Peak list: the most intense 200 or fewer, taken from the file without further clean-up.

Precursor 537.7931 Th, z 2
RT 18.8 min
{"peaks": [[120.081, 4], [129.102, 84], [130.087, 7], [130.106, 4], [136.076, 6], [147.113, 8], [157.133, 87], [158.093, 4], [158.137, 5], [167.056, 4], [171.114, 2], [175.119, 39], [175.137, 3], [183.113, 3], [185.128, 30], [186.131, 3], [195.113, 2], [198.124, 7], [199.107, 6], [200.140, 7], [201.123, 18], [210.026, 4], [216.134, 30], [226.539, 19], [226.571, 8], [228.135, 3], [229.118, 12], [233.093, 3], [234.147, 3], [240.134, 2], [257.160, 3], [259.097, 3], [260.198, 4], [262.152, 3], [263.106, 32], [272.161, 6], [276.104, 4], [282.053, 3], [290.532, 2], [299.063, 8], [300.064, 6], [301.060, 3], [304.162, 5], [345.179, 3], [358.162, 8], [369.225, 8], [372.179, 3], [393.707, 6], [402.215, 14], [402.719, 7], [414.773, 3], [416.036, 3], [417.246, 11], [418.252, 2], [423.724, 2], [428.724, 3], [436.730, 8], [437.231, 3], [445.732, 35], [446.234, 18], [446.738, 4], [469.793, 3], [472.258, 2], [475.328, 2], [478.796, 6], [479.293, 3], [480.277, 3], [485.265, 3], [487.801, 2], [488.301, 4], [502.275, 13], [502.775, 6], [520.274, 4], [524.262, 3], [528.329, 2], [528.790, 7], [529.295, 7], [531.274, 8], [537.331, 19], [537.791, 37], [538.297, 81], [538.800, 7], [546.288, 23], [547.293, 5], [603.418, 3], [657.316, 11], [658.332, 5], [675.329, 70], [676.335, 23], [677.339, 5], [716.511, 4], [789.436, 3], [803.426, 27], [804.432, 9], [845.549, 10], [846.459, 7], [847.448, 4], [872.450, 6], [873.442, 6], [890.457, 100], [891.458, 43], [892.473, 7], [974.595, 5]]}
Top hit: ALSKEELER 99%
Calculated mass: 1073.5717 Da; Matched intensity: 60%; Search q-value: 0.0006; Source protein: Transketolase (CBS1_07350, A0AAE5XBJ7); Protein positions: 254-262; Protein's organism: Fervidobacterium changbaicum; Measured neutral mass: 1073.572 Da
Labelled peaks: 175.119 y1, 304.162 y2, 417.246 y3, 546.288 y4, 675.329 y5, 803.426 y6, 402.215 y6 2+, 890.457 y7, 445.732 y7 2+, 502.275 y8 2+, 185.128 b2, 272.161 b3, 158.093 y1-NH3, 657.316 y5-H2O, 393.707 y6-NH3 2+, 872.450 y7-H2O, 436.730 y7-H2O 2+, 157.133 a2, 528.790 p-H2O 2+, 537.791 p 2+, 183.113 int LS-H2O, 198.124 int SK-H2O, 201.123 int LS, 216.134 int SK, 345.179 int SKE, 372.179 int EEL, 158.137 a2 iso1, 186.131 b2 iso1, 402.719 y6 2+ iso1, 418.252 y3 iso1, 437.231 y7-H2O 2+ iso1, 446.234 y7 2+ iso1, 446.738 y7 2+ iso2, 502.775 y8 2+ iso1, 529.295 p-H2O 2+ iso1, 547.293 y4 iso1, 676.335 y5 iso1, 677.339 y5 iso2, 804.432 y6 iso1, 891.458 y7 iso1

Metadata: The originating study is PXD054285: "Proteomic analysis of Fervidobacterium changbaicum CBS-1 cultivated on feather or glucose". The sample was obtained from Fervidobacterium changbaicum. Recorded for this sample: strain: CBS-1; genome: CP026721. Digested with trypsin. Instrument = Orbitrap Exploris 480.